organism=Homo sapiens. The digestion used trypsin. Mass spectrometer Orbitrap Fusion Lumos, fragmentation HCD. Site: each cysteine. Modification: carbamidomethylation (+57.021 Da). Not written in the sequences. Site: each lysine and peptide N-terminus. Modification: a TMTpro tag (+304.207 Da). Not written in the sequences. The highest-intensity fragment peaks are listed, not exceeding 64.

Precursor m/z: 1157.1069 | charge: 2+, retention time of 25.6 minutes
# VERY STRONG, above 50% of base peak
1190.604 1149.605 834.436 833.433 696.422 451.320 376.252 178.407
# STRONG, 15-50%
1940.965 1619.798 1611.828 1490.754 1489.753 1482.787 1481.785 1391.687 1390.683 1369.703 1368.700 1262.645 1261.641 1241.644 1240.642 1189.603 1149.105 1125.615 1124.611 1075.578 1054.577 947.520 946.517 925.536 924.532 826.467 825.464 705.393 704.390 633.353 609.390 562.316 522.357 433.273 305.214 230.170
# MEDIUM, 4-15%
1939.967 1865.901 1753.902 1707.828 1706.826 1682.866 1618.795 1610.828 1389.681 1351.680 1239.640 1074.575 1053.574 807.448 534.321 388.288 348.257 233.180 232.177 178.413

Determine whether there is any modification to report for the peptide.
The answer is no.

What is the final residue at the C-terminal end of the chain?
That is lysine (K).

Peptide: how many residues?
A total of 17 residues.

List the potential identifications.
AGEAAELQDAEVESSAK
Match probability: 99%

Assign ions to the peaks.
y1 = 451.320, y2 = 522.357, y3 = 609.390, y4 = 696.422, y5 = 825.464, y6 = 924.532, y7 = 1053.574, y8 = 1124.611, y9 = 1239.640, b1 = 376.252, b2 = 433.273, b3 = 562.316, b4 = 633.353, b5 = 704.390, b6 = 833.433, b7 = 946.517, b8 = 1074.575, b9 = 1189.603, b11 = 1389.681, y5-H2O = 807.448, a1 = 348.257, a3 = 534.321, cleaved tag = 305.214, y6 isotope = 925.536

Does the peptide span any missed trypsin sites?
None.

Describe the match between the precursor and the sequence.
The calculated m/z is 1157.1069, so the error is 0.0 ppm.

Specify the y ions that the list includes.
y1, y2, y3, y4, y5, y6, y7, y8 and y9.